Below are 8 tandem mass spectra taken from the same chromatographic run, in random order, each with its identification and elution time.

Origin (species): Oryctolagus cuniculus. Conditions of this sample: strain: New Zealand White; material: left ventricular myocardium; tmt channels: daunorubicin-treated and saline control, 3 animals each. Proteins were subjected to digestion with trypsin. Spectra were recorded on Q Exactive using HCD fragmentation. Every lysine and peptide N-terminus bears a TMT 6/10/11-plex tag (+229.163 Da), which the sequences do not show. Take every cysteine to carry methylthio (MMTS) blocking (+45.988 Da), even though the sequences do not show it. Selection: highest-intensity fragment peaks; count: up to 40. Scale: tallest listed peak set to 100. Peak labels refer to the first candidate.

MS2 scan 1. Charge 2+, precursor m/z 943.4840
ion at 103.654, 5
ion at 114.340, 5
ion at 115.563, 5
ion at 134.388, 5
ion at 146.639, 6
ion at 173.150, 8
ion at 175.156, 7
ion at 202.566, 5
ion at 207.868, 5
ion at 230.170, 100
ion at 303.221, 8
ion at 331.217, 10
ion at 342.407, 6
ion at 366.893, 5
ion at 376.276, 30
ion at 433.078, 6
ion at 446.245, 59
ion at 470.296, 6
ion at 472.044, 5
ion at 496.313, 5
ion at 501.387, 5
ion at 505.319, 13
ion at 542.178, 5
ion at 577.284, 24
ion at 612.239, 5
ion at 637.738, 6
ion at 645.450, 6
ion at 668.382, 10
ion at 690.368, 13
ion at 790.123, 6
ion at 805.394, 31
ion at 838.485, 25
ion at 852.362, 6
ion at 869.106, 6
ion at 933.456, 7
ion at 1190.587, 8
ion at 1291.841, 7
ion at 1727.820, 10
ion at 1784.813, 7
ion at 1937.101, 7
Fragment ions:
- y1, 376.28
- y2, 505.32
- y3, 668.38
- y5, 838.49
- b1, 331.22
- b2, 446.25
- b3, 577.28
- b4, 690.37
- b5, 805.39
- b6, 933.46
- a1, 303.22
- whole tag, 230.17
Peptide call: TDMIDQDGLYEK - 99%
RT (min): 59.3

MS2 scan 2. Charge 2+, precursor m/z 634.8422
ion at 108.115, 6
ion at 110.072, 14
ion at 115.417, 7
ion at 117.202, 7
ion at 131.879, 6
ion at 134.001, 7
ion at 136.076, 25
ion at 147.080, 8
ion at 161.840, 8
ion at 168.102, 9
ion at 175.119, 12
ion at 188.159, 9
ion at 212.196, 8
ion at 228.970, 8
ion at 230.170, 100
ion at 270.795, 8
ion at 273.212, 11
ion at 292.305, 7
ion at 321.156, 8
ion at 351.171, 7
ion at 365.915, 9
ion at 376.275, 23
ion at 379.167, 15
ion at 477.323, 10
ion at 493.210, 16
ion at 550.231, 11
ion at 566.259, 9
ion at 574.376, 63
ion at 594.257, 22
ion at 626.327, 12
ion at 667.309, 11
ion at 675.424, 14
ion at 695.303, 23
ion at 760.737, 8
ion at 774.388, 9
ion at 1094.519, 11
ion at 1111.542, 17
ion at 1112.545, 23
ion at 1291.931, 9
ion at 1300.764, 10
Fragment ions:
- y1, 376.28
- y2, 477.32
- y3, 574.38
- y4, 675.42
- b1, 379.17
- b2, 493.21
- b3, 594.26
- b4, 695.30
- a1, 351.17
- a3, 566.26
- a4, 667.31
- p-NH3^2+, 626.33
- whole tag, 230.17
Peptide call: CNTTPTK - 99%
RT (min): 39.2

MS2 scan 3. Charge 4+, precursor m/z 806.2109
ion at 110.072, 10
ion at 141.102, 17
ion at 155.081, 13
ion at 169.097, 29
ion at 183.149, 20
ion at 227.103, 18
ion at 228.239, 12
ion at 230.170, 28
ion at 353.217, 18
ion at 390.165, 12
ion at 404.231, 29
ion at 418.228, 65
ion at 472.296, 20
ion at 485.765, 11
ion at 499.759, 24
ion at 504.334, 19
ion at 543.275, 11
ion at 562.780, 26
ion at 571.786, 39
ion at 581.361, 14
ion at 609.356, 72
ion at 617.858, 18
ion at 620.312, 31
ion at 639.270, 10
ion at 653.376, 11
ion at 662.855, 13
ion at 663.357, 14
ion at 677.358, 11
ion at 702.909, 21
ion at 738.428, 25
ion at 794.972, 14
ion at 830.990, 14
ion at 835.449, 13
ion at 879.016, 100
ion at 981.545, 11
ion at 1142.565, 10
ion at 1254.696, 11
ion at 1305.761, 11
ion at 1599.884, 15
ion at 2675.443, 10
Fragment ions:
- y2, 504.33
- y9^2+, 617.86
- y10^2+, 653.38
- y11^2+, 702.91
- y12^2+, 738.43
- y13^2+, 794.97
- y15^2+, 879.02
- b2, 472.30
- b3, 609.36
- b5, 835.45
- b5^2+, 418.23
- b6^2+, 499.76
- b7^2+, 543.28
- b8, 1142.57
- b8^2+, 571.79
- b9^2+, 620.31
- b8-H2O^2+, 562.78
- a3, 581.36
- int. PA-CO, 141.10
- int. GP, 155.08
- int. PA, 169.10
- int. PE, 227.10
- int. PALA, 353.22
- int. PEY, 390.17
- imm. H, 110.07
- whole tag, 230.17
Peptide call: LEHPEYSGPLLPALAVAPRPPAPDQK - 99%
RT (min): 78.7

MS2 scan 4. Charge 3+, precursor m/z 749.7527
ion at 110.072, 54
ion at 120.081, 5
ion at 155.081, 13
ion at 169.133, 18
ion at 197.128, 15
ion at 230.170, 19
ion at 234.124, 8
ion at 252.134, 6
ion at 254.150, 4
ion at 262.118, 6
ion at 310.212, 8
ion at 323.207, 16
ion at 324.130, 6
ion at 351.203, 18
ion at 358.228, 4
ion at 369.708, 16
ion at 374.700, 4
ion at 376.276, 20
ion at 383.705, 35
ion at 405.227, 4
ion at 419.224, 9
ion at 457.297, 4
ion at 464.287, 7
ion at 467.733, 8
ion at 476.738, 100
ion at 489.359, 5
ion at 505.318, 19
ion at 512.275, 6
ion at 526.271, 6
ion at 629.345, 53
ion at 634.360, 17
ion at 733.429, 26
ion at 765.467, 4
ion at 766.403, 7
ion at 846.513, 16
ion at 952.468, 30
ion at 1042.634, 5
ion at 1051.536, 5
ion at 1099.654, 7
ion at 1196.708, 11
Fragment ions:
- y1, 376.28
- y2, 505.32
- y3, 634.36
- y4, 733.43
- y5, 846.51
- y7, 1042.63
- y8, 1099.65
- y9, 1196.71
- b2, 358.23
- b3, 457.30
- b5, 629.35
- b6, 766.40
- b6^2+, 383.71
- b7^2+, 419.22
- b8, 952.47
- b8^2+, 476.74
- b9, 1051.54
- b9^2+, 526.27
- y6-H2O^2+, 464.29
- b6-H2O^2+, 374.70
- b8-H2O^2+, 467.73
- int. PG, 155.08
- int. VP-CO, 169.13
- int. VP, 197.13
- int. PGP, 252.13
- int. VPG, 254.15
- int. PVI, 310.21
- int. DHA, 324.13
- int. VPGP, 351.20
- imm. H, 110.07
- whole tag, 230.17
Peptide call: AGVGDHADVPGPVIVEEK - 99%
RT (min): 59.0

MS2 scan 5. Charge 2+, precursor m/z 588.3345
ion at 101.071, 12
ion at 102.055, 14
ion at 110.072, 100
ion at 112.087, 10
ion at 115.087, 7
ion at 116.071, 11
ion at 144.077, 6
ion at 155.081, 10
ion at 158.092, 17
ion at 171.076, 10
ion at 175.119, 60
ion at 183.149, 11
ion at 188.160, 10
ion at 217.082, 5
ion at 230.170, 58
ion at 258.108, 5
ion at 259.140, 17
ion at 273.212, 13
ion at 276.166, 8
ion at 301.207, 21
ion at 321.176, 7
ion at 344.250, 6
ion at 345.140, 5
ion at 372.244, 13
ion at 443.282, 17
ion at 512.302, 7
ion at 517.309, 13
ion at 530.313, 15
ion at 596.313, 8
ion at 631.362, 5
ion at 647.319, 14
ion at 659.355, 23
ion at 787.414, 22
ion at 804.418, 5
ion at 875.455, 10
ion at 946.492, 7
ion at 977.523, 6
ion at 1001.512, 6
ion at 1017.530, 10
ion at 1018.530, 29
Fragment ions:
- y1, 175.12
- y2, 276.17
- y4, 517.31
- y7, 804.42
- y8, 875.46
- b1, 301.21
- b2, 372.24
- b3, 443.28
- b4, 530.31
- b5, 659.36
- b6, 787.41
- y1-NH3, 158.09
- y2-NH3, 259.14
- b4-H2O, 512.30
- a1, 273.21
- a2, 344.25
- a5, 631.36
- int. SE, 217.08
- int. EQ, 258.11
- int. SEQ, 345.14
- imm. Q, 101.07
- imm. E, 102.06
- imm. R-NH3, 112.09
- whole tag, 230.17
Peptide call: AAASEQLTR - 99%
RT (min): 28.1

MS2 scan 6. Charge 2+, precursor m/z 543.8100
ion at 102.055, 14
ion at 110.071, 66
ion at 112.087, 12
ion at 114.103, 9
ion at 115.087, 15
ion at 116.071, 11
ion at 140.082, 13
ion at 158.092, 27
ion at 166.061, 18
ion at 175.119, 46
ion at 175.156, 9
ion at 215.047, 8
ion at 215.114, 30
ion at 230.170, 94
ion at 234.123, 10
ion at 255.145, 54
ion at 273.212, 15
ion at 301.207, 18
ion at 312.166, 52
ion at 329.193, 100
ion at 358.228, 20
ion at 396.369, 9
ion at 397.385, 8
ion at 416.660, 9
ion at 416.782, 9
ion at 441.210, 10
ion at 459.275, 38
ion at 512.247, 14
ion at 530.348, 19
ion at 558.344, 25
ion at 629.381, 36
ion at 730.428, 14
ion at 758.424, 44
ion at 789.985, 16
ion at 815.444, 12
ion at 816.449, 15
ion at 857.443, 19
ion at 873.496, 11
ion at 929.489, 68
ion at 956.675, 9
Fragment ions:
- y1, 175.12
- y3, 329.19
- b1, 301.21
- b2, 358.23
- b3, 459.28
- b4, 558.34
- b5, 629.38
- b6, 758.42
- b7, 815.44
- y1-NH3, 158.09
- y2-NH3, 255.15
- y3-NH3, 312.17
- y4-NH3, 441.21
- y5-NH3, 512.25
- a1, 273.21
- a4, 530.35
- a6, 730.43
- imm. E, 102.06
- imm. R-NH3, 112.09
- whole tag, 230.17
Peptide call: AGTVAEGPR - 99%
RT (min): 25.1

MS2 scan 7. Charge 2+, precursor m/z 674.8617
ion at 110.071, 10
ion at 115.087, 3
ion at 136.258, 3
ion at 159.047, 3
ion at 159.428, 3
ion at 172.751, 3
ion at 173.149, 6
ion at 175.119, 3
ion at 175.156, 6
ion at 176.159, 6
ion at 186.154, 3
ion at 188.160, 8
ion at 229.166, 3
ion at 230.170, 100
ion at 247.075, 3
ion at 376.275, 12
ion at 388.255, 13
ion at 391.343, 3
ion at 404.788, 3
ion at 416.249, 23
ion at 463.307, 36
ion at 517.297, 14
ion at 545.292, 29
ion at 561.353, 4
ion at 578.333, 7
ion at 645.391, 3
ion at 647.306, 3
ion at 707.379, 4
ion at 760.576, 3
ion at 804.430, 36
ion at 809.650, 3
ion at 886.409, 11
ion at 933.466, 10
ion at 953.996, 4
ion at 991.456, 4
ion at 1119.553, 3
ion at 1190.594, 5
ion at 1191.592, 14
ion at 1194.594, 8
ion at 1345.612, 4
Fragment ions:
- y1, 376.28
- y2, 463.31
- y3, 578.33
- y4, 707.38
- y5, 804.43
- y6, 933.47
- b1, 416.25
- b2, 545.29
- b5, 886.41
- a1, 388.26
- a2, 517.30
- whole tag, 230.17
Peptide call: WEPEDSK - 99%
RT (min): 45.0

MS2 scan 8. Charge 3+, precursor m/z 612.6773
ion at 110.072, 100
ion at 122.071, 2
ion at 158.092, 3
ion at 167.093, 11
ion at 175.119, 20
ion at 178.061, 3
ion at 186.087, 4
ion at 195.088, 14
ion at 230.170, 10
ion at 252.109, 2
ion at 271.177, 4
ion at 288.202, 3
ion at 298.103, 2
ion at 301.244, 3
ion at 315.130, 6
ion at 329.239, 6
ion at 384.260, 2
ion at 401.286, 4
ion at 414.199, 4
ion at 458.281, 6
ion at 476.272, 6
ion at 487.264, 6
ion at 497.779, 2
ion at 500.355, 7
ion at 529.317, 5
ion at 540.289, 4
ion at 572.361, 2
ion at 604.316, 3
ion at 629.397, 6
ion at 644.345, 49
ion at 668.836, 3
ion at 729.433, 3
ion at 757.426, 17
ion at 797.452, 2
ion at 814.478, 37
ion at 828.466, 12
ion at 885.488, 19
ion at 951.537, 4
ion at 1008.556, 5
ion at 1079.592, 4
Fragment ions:
- y1, 175.12
- y2, 288.20
- y3, 401.29
- y4, 500.36
- y5, 629.40
- y7, 814.48
- y8, 951.54
- y8^2+, 476.27
- y9, 1008.56
- y10, 1079.59
- b1, 329.24
- b2, 458.28
- b3, 529.32
- b4, 644.35
- b5, 757.43
- b6, 828.47
- b7, 885.49
- b9^2+, 540.29
- b10^2+, 604.32
- b11^2+, 668.84
- y1-NH3, 158.09
- y2-NH3, 271.18
- y3-NH3, 384.26
- y7-NH3, 797.45
- a1, 301.24
- a5, 729.43
- int. GH-CO, 167.09
- int. GQ, 186.09
- int. GH, 195.09
- int. GHG, 252.11
- int. GQE, 315.13
- int. GQEV, 414.20
- imm. H, 110.07
- whole tag, 230.17
Peptide call: VEADLAGHGQEVLIR - 90%; else VEADIAGHGQEVLIR - 5%
Mass alone cannot separate the I and L versions.
RT (min): 56.9